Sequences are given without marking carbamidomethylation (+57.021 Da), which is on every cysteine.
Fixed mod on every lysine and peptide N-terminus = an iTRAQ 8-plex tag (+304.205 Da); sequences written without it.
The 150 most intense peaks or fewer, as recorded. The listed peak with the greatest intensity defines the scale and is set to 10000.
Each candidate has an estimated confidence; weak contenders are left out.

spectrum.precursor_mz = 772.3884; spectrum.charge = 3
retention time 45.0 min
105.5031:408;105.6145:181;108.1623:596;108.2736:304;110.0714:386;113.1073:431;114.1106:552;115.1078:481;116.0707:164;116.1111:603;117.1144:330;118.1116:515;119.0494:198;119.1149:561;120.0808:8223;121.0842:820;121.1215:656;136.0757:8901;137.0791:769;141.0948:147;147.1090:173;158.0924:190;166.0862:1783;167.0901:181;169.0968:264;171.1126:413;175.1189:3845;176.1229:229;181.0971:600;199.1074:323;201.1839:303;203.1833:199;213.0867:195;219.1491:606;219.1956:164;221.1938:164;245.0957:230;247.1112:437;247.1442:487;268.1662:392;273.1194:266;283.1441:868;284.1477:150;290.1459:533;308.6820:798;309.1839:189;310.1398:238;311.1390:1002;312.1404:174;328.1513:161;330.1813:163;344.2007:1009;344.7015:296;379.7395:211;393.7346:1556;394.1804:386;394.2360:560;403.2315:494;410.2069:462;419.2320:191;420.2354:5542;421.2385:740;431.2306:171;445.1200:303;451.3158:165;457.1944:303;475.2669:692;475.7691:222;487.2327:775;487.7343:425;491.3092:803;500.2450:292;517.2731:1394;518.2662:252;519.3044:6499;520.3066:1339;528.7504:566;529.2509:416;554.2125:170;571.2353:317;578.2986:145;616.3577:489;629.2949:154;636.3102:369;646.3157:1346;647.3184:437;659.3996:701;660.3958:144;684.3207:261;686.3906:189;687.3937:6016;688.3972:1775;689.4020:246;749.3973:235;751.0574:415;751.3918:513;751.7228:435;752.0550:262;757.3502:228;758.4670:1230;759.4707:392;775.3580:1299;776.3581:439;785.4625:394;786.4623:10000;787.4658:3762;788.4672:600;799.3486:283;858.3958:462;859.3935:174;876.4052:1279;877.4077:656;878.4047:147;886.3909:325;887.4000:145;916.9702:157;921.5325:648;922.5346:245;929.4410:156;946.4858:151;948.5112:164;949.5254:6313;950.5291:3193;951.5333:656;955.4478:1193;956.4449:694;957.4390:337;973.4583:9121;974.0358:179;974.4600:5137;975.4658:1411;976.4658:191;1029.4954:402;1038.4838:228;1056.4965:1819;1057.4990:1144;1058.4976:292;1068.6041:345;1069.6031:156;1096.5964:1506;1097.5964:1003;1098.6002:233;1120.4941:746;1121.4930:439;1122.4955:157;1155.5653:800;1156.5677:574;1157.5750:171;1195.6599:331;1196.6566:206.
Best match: DVPAVYFVM[+15.9949]PTEENIDR (near certain, 99%)
Mods: oxidation on M9
Calculated mass: 2314.1458 Da
Explained intensity: 82%
Backbone bonds with an ion: 16 of 16
From protein: Sec1 family domain-containing protein 1 (Scfd1, Q62991)
Neutral mass: 2314.143 Da
Assignments: 113.11 (reporter), 114.11 (reporter), 115.11 (reporter), 116.11 (reporter), 117.11 (reporter), 118.11 (reporter), 119.11 (reporter), 121.12 (reporter), 136.08 (Imm-Y), 137.08 (Imm-Y 13C), 158.09 (y1-NH3), 169.10 (internal-PA), 171.11 (internal-AV), 175.12 (y1), 176.12 (y1 13C), 181.10 (internal-PT-H2O), 199.11 (internal-PT), 219.15 (internal-FV-CO), 245.10 (internal-M[+15.9949]P), 247.11 (internal-VM[+15.9949]), 247.14 (internal-FV), 268.17 (internal-VPA), 273.12 (y2-NH3), 283.14 (internal-YF-CO), 284.15 (internal-YF-CO 13C), 290.15 (y2), 310.14 (internal-PTE-H2O), 311.14 (internal-YF), 312.14 (internal-YF 13C), 328.15 (internal-PTE), 394.18 (internal-FVM[+15.9949]), 403.23 (y3), 410.21 (internal-VYF), 420.24 (b1), 421.24 (b1 13C), 431.23 (internal-PAVY), 457.19 (internal-PTEE), 487.23 (y8++), 487.73 (y8++ 13C), 491.31 (a2), 500.25 (y4-NH3), 517.27 (y4), 519.30 (b2), 520.31 (b2 13C), 571.24 (internal-PTEEN), 578.30 (internal-PAVYF), 616.36 (b3), 629.29 (y5-NH3), 646.32 (y5), 647.32 (y5 13C), 659.40 (a4), 660.40 (a4 13C), 684.32 (internal-PTEENI), 687.39 (b4), 688.40 (b4 13C), 689.40 (b4 13C2), 751.06 (p-CH4SO+++), 751.39 (p-CH4SO+++ 13C), 751.72 (p-CH4SO+++ 13C2), 752.06 (p-CH4SO+++ 13C3), 757.35 (y6-H2O), 758.47 (a5), 759.47 (a5 13C), 775.36 (y6), 776.36 (y6 13C), 786.46 (b5), 787.47 (b5 13C), 788.47 (b5 13C2), 858.40 (y7-H2O), 859.39 (y7-H2O 13C), 876.41 (y7), 877.41 (y7 13C), 878.40 (y7 13C2), 921.53 (a6), 922.53 (a6 13C), 949.53 (b6), 950.53 (b6 13C), 951.53 (b6 13C2), 955.45 (y8-H2O), 956.44 (y8-H2O 13C), 957.44 (y8-H2O 13C2), 973.46 (y8), 974.46 (y8 13C), 975.47 (y8 13C2), 976.47 (y8 13C3), 1056.50 (y9-CH4SO), 1057.50 (y9-CH4SO 13C), 1058.50 (y9-CH4SO 13C2), 1068.60 (a7), 1069.60 (a7 13C), 1096.60 (b7), 1097.60 (b7 13C), 1098.60 (b7 13C2), 1120.49 (y9), 1121.49 (y9 13C), 1122.50 (y9 13C2), 1155.57 (y10-CH4SO), 1156.57 (y10-CH4SO 13C), 1157.58 (y10-CH4SO 13C2), 1195.66 (b8), 1196.66 (b8 13C)

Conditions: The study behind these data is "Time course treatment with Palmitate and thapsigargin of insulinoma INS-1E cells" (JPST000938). The analysed material came from Rattus rattus. Conditions of this sample: material: INS-1E insulinoma cells; strain: INS-1E. Proteins were cut into peptides with trypsin. The measurements used LTQ Orbitrap Velos as the mass spectrometer and HCD for fragmentation.